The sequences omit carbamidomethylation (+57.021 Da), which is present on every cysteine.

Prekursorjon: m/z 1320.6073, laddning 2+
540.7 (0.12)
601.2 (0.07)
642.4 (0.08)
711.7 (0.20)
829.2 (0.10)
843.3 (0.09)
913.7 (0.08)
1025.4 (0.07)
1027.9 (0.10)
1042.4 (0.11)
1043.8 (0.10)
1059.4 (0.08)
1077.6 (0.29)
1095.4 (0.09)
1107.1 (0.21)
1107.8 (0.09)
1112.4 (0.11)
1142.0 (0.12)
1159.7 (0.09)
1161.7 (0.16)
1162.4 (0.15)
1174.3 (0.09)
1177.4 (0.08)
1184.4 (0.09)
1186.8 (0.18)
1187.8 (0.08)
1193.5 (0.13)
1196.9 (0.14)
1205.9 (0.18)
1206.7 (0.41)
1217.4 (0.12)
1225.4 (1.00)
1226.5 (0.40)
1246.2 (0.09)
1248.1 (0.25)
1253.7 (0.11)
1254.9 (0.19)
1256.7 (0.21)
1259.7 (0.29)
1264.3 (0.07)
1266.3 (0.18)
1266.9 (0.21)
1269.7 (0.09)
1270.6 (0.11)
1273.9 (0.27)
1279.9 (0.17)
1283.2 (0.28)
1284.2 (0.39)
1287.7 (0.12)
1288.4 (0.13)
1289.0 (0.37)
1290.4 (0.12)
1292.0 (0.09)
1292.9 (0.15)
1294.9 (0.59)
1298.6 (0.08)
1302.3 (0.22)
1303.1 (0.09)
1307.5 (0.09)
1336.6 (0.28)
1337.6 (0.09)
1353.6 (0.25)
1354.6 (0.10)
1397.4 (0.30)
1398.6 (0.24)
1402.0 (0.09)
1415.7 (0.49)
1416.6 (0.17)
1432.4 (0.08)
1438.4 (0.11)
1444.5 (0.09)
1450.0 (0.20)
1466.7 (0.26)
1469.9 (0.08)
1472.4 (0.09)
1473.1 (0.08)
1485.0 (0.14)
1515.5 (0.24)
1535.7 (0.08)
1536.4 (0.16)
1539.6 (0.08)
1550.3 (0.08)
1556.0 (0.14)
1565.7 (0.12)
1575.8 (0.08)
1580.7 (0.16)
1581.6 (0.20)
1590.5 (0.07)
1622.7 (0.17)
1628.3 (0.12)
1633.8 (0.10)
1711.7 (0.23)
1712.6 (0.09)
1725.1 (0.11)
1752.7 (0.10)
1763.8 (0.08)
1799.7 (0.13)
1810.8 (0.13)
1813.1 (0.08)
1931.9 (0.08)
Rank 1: AGTPTPTGFVMNLQPSEAEAGFDM[+15.9949]R (fairly confident)
Modified residues: oxidation on M24 | Bonds covered: 8 of 24 | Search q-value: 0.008 | Protein match: N-acyl-aliphatic-L-amino acid amidohydrolase (KP509_15G005100, A0A8T2T0R0) | Organism: Ceratopteris richardii | Order not shown by the fragments: A1-G2, T3-T5, P6-F9, P15-R25
Labelled peaks:
1107.1 y20²⁺
1225.4 y11
1226.5 y11 13C
1256.7 y23²⁺
1259.7 a13
1269.7 b13-H2O
1287.7 b13
1336.6 y12-NH3
1337.6 y12-NH3 13C
1353.6 y12
1354.6 y12 13C
1415.7 b14
1416.6 b14 13C
1466.7 y13
1580.7 y14
1711.7 y15
1712.6 y15 13C
1810.8 y16

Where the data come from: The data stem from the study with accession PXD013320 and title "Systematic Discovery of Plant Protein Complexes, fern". organism=Ceratopteris richardii. Proteolysis was carried out with trypsin. Instrument | Orbitrap Fusion. Fragment m/z values are accurate only to about 0.5.